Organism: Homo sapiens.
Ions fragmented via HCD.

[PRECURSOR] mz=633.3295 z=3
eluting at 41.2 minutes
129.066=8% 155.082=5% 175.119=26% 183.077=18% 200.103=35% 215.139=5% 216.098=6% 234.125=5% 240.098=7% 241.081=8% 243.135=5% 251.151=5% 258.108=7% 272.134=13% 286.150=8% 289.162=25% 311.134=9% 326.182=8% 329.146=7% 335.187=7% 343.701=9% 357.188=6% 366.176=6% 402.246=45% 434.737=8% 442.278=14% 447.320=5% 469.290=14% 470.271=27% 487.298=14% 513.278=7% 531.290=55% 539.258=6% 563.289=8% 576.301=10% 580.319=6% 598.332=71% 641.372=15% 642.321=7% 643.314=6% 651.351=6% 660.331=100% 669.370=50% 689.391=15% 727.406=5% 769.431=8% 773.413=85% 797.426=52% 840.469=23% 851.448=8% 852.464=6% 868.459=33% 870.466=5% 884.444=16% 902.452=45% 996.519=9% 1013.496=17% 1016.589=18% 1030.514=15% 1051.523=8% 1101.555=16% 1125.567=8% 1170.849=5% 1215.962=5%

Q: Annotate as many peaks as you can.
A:
* 175.12 = y1
* 289.16 = y2
* 402.25 = y3
* 531.29 = y4
* 660.33 = y5
* 773.41 = y6
* 902.45 = y7
* 1030.51 = y8
* 1101.56 = y9
* 286.15 = b2
* 357.19 = b3
* 470.27 = b4
* 598.33 = b5
* 669.37 = b6
* 335.19 = b6²⁺
* 797.43 = b7
* 868.46 = b8
* 434.74 = b8²⁺
* 996.52 = b9
* 1125.57 = b10
* 563.29 = b10²⁺
* 272.13 = y2-NH3
* 513.28 = y4-H2O
* 642.32 = y5-H2O
* 884.44 = y7-H2O
* 1013.50 = y8-NH3
* 580.32 = b5-H2O
* 651.35 = b6-H2O
* 326.18 = b6-H2O²⁺
* 851.45 = b8-NH3
* 442.28 = a4
* 641.37 = a6
* 769.43 = a7
* 840.47 = a8
* 200.10 = int(QA)
* 215.14 = int(EL-CO)
* 240.10 = int(QE-H2O)
* 243.14 = int(EL)
* 258.11 = int(QE)
* 311.13 = int(AQE-H2O)
* 329.15 = int(AQE)
* 469.29 = int(RALQ)

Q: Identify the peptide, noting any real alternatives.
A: ERALQAQAQELEELNR, confident, 99%

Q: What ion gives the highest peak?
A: The peak at m/z 660.331 is the ion y5, which here means the last 5 residues (EELNR), charge 1+.